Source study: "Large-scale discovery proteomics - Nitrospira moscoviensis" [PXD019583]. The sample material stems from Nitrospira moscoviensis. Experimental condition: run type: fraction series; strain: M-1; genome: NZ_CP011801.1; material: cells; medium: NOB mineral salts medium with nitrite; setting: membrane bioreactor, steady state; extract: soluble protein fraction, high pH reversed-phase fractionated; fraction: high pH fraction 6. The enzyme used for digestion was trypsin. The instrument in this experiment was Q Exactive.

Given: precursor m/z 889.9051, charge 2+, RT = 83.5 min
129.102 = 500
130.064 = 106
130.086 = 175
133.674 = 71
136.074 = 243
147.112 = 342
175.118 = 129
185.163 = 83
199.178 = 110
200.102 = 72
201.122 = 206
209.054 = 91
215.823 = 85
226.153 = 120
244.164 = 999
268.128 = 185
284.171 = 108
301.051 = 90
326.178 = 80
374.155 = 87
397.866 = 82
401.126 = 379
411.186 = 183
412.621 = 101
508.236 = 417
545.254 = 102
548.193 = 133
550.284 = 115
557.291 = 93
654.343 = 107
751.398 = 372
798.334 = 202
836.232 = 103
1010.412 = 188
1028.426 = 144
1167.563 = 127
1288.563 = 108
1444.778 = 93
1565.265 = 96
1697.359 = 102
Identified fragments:
147.112,y1
244.164,y2
557.291,y5
654.343,y6
751.398,y7
401.126,b3
548.193,b4
798.334,b6
1028.426,b8
129.102,y1-H2O
130.086,y1-NH3
226.153,y2-H2O
1010.412,b8-H2O
411.186,int PPTD
508.236,int PPPTD
Sequence: C[+39.9949]WAFLHTEPPPTDPK (prob. 70%)
Observed mass: 1777.796 Da